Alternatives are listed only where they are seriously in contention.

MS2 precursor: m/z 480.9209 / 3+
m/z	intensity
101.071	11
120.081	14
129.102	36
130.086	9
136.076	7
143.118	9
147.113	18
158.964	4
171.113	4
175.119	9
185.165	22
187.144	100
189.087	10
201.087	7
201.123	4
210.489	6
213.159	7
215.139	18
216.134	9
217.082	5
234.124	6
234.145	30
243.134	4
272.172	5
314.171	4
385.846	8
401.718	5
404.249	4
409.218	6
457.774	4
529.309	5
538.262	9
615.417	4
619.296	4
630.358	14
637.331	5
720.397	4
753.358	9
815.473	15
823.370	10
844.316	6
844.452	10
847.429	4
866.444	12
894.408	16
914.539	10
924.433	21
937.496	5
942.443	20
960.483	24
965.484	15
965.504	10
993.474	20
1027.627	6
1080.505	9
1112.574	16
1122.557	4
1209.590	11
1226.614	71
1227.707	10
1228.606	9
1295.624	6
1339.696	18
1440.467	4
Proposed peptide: TLNFFREEAVSK
Conf.: 0.99
Modified residues: none
Elemental formula: C65H101N17O20
Calculated mass: 1439.7409 Da
Cleavages seen: 7 of 11
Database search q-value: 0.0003
Species: Candidatus Nitrosocaldus
Measured neutral mass: 1439.741 Da
Peak identities: 120.081 -> Imm-F | 129.102 -> y1-H2O | 130.086 -> y1-NH3 | 143.118 -> int. AV-CO | 147.113 -> y1 | 171.113 -> int. AV | 187.144 -> a2 | 201.087 -> int. EA | 215.139 -> b2 | 216.134 -> y2-H2O | 234.145 -> y2 | 404.249 -> y4 | 965.504 -> y8 | 1112.574 -> y9 | 1209.590 -> y10-NH3 | 1226.614 -> y10 | 1339.696 -> y11

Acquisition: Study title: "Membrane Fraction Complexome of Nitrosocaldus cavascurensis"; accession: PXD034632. Material from Candidatus Nitrosocaldus cavascurensis was analysed. Sample conditions: material: cell membrane fraction; medium: freshwater medium with 1 mM ammonium chloride and 1 mM pyruvate; setting: bioreactor batch culture at 68 °C, pH 7.0; extract: n-dodecyl-beta-D-maltoside solubilized membrane proteins, blue-native PAGE gel bands. The sample was digested using trypsin. The instrument used was Q Exactive HF. Fragment peaks have been charge-reduced to 1+ wherever their charge could be determined.